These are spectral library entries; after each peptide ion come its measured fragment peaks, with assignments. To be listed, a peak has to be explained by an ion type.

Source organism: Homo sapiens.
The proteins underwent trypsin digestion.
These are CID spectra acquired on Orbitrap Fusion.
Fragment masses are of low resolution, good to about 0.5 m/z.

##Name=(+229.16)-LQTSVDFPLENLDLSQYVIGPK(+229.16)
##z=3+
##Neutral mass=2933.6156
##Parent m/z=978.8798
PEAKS
* 376.32: 18 = y1
* 473.38: 88 = y2
* 474.28: 9 = y2 isotope
* 530.33: 85 = y3
* 531.39: 22 = y3 isotope
* 643.38: 41 = y4
* 722.45: 9 = y11-H2O++
* 742.51: 18 = y5
* 743.63: 9 = y5 isotope
* 758.65: 10 = b5
* 905.56: 10 = y6
* 908.49: 15 = b14++
* 1020.59: 40 = b7
* 1031.94: 14 = y16++
* 1097.41: 100 = b17++
* 1359.70: 14 = b10
* 1815.16: 10 = b14
* 1816.26: 14 = b14 isotope
//
Probability correct: 0.99

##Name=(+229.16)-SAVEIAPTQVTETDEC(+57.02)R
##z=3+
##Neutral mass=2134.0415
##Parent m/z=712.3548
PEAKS
* 317.12: 23 = b1 or y2-H2O
* 579.25: 28 = y4
* 604.53: 16 = b10-H2O++
* 613.50: 72 = b10++
* 664.14: 26 = b11++
* 668.42: 100 = y11++
* 680.40: 56 = y5
* 681.34: 22 = y5 isotope
* 703.61: 60 = y12++
* 729.42: 27 = b5
* 779.25: 33 = b13++
* 800.49: 99 = b6
* 801.49: 66 = b6 isotope
* 809.31: 23 = y6
* 910.41: 63 = y7
* 911.34: 16 = y7 isotope
* 1009.48: 16 = y8
//
Probability correct: 0.99

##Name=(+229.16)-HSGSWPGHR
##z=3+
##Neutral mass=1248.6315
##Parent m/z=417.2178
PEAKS
* 175.12: 7 = y1
* 233.71: 36 = y4++
* 299.74: 12 = b4++
* 367.31: 7 = b1
* 383.80: 33 = b5-H2O++
* 392.75: 41 = b5++
* 399.16: 100 = y7++
* 441.18: 25 = b6++
* 466.31: 71 = y4
* 467.35: 12 = y4 isotope
* 598.29: 10 = b4
* 784.41: 14 = b5
//
Probability correct: 0.95

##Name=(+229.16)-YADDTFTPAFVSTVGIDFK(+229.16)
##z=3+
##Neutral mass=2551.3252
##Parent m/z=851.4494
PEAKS
* 376.23: 22 = y1 or y4++
* 523.44: 19 = y2
* 524.35: 9 = y2 isotope
* 606.43: 13 = b9++
* 638.38: 35 = y3
* 639.33: 13 = y3 isotope
* 680.11: 29 = b10++
* 720.43: 6 = b11-H2O++
* 729.58: 71 = b11++
* 751.47: 24 = y4
* 752.45: 8 = y4 isotope
* 773.10: 14 = b12++
* 790.50: 15 = y5-H2O
* 808.54: 85 = y5
* 809.54: 34 = y5 isotope
* 864.25: 100 = b14-H2O++
* 901.69: 54 = b15++
* 942.57: 15 = b6
* 943.46: 9 = b6 isotope
* 958.25: 87 = b16++
* 1008.51: 9 = y7
* 1043.53: 37 = b7
* 1044.48: 13 = b7 isotope
* 1089.42: 28 = b18++
//
Probability correct: 0.99